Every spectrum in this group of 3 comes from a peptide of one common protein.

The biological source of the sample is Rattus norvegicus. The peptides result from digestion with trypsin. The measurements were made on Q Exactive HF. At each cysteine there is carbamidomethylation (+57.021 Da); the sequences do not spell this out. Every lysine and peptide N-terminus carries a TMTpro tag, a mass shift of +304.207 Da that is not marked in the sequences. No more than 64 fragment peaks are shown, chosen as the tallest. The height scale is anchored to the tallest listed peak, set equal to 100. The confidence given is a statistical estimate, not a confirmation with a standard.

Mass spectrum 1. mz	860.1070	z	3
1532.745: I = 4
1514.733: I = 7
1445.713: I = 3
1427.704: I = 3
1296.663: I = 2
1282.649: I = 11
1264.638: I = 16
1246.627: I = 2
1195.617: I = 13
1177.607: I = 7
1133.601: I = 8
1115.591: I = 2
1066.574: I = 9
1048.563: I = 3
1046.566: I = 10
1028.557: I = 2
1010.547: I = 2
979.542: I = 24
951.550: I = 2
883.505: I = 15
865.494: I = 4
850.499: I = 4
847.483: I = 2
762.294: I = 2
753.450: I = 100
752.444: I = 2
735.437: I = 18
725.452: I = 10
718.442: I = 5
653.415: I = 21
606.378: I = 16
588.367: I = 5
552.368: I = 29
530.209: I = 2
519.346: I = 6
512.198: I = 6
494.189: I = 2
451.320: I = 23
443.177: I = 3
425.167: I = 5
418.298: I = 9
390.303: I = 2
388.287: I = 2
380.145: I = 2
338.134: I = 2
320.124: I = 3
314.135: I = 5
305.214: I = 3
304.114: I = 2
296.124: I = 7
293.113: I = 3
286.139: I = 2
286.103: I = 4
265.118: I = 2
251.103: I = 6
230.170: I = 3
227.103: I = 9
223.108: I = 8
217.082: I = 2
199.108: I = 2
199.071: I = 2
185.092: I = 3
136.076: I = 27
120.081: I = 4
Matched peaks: 451.320 -> y1 +K, 552.368 -> y2 +T, 653.415 -> y3 +T, 883.505 -> y5 +ET, 1046.566 -> y6 +Y, 1133.601 -> y7 +S, 1296.663 -> y8 +Y, 418.298 -> b1 +I, 519.346 -> b2 +T, 606.378 -> b3 +S, 753.450 -> b4 +F, 850.499 -> b5 +P, 979.542 -> b6 +E, 1066.574 -> b7 +S, 1195.617 -> b8 +E, 1282.649 -> b9 +S, 1445.713 -> b10 +Y, 1532.745 -> b11 +S, 865.494 -> y5-18, 1028.557 -> y6-18, 1115.591 -> y7-18, 588.367 -> b3-18, 735.437 -> b4-18, 1048.563 -> b7-18, 1177.607 -> b8-18, 1264.638 -> b9-18, 1427.704 -> b10-18, 1514.733 -> b11-18, 390.303 -> a1, 725.452 -> a4, 951.550 -> a6, 199.071 -> int(ES-18), 199.108 -> int(PE-28), 217.082 -> int(ES), 223.108 -> int(SY-28), 227.103 -> int(PE), 251.103 -> int(SY), 265.118 -> int(YE-28), 286.103 -> int(SES-18), 293.113 -> int(YE), 296.124 -> int(PES-18), 304.114 -> int(SES), 314.135 -> int(PES), 320.124 -> int(SYS-18), 338.134 -> int(SYS), 380.145 -> int(ESY), 443.177 -> int(PESE), 530.209 -> int(PESES), 120.081 -> immonium F, 136.076 -> immonium Y, 305.214 -> whole tag
Possible sequences: {"ITSFPESESYSYETTTK": "confident"}

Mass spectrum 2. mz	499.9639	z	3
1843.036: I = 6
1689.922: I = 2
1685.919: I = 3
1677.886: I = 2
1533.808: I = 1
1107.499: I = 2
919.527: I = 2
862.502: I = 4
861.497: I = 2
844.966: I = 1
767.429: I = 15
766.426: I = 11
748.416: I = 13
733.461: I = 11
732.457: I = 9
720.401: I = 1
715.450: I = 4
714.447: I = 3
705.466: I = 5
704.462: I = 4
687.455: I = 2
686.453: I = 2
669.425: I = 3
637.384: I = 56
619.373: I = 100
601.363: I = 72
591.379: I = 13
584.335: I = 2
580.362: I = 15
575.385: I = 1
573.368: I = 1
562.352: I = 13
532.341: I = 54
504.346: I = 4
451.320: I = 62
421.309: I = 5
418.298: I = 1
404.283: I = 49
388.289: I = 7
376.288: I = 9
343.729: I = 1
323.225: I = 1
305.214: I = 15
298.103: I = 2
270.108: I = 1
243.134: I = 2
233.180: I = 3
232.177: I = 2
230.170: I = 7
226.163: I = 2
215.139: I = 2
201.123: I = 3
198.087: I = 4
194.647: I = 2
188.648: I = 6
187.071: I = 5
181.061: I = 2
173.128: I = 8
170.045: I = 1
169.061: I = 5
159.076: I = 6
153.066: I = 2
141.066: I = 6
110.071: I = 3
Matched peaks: 451.320 -> y1 +K, 226.163 -> y1^2+, 580.362 -> y2 +E, 637.384 -> y3 +G, 766.426 -> y4 +E, 404.283 -> b1 +V, 532.341 -> b2 +Q, 619.373 -> b3 +S, 732.457 -> b4 +L, 861.497 -> b5 +E, 562.352 -> y2-18, 748.416 -> y4-18, 601.363 -> b3-18, 714.447 -> b4-18, 376.288 -> a1, 504.346 -> a2, 591.379 -> a3, 704.462 -> a4, 159.076 -> int(EG-28), 169.061 -> int(EG-18), 173.128 -> int(SL-28), 187.071 -> int(EG), 201.123 -> int(SL), 215.139 -> int(LE-28), 243.134 -> int(LE), 305.214 -> whole tag
Possible sequences: {"VQSLEGEK": "confident"}

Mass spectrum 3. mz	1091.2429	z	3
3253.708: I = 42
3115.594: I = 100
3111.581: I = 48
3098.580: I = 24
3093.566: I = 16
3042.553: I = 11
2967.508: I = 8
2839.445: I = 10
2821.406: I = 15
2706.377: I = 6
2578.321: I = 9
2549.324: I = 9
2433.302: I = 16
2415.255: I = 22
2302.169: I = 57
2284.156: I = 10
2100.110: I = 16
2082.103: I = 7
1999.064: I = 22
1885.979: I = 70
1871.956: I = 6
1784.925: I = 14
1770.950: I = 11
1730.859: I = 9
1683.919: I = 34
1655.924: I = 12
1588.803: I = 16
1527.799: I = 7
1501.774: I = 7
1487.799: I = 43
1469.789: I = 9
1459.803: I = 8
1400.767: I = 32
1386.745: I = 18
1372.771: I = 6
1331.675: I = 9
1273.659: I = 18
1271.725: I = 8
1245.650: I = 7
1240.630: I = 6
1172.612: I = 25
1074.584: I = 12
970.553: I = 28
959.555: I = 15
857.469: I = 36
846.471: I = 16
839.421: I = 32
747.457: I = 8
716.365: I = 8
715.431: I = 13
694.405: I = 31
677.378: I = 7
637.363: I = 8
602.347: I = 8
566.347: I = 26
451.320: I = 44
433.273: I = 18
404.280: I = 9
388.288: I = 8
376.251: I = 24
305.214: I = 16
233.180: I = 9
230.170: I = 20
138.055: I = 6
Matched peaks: 451.320 -> y1 +K, 566.347 -> y2 +D, 694.405 -> y3 +Q, 857.469 -> y4 +Y, 970.553 -> y5 +L, 1172.612 -> y7 +SD, 1273.659 -> y8 +T, 1386.745 -> y9 +L, 1501.774 -> y10 +D, 1588.803 -> y11 +S, 1784.925 -> y13 +PV, 1871.956 -> y14 +S, 2433.302 -> y16 +KE, 2839.445 -> y20, 433.273 -> b1 +Q, 637.363 -> b3 +GF, 839.421 -> b5 +SD, 1271.725 -> b6 +K, 1400.767 -> b7 +E, 1487.799 -> b8 +S, 1683.919 -> b10 +PV, 1770.950 -> b11 +S, 1885.979 -> b12 +D, 1999.064 -> b13 +L, 2100.110 -> b14 +T, 2302.169 -> b16 +SD, 2415.255 -> b17 +L, 2578.321 -> b18 +Y, 2706.377 -> b19 +Q, 2821.406 -> b20 +D, 677.378 -> y3-17, 1469.789 -> b8-18, 2082.103 -> b14-18, 2284.156 -> b16-18, 1372.771 -> a7, 1459.803 -> a8, 1655.924 -> a10, 305.214 -> whole tag
Possible sequences: {"QGFSDKESPVSDLTSDLYQDK": "confident"}

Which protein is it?
Microtubule-associated protein 1B (Map1b, P15205).